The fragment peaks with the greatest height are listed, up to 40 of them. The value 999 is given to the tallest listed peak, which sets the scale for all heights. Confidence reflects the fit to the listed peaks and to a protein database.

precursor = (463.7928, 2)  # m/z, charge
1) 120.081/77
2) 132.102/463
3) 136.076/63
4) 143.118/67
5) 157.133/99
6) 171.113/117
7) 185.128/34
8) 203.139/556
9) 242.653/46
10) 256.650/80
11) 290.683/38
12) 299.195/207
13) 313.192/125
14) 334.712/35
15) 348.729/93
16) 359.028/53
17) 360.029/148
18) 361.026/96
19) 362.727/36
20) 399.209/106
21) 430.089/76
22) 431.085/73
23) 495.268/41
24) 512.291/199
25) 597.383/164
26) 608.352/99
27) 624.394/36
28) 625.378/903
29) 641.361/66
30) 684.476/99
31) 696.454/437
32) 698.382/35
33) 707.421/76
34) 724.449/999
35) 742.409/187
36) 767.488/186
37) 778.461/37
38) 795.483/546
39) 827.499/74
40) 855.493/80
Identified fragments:
- y1, 132.102
- y2, 203.139
- y6, 684.476
- b3, 399.209
- b4, 512.291
- b4++, 256.650
- b5, 625.378
- b5++, 313.192
- b6, 724.449
- b6++, 362.727
- b7, 795.483
- y2-H2O, 185.128
- b4-NH3, 495.268
- b5-NH3, 608.352
- b6-NH3, 707.421
- b7-NH3, 778.461
- a5, 597.383
- a6, 696.454
- a7, 767.488
- VA-CO internal, 143.118
- VA internal, 171.113
Sequence: NQRLLVAL
Certainty: 99%
Formula: C41H75N13O11 | Calculated mass: 925.5709 Da | Mass error: +0.2 ppm | Bond coverage: 6 of 7 | Species: Homo sapiens | Precursor neutral mass: 925.571 Da

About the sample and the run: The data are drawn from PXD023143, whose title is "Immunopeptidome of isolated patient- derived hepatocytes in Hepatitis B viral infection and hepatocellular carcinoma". Species of origin: Homo sapiens. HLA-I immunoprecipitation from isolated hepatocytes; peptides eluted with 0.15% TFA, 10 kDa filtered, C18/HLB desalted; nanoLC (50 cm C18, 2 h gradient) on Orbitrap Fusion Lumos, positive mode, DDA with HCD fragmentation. Sample conditions: extract: HLA-I bound peptides (immunoprecipitation). The peptides went into the measurement without being digested by a protease. Mass spectrometer Orbitrap Fusion Lumos, fragmentation HCD.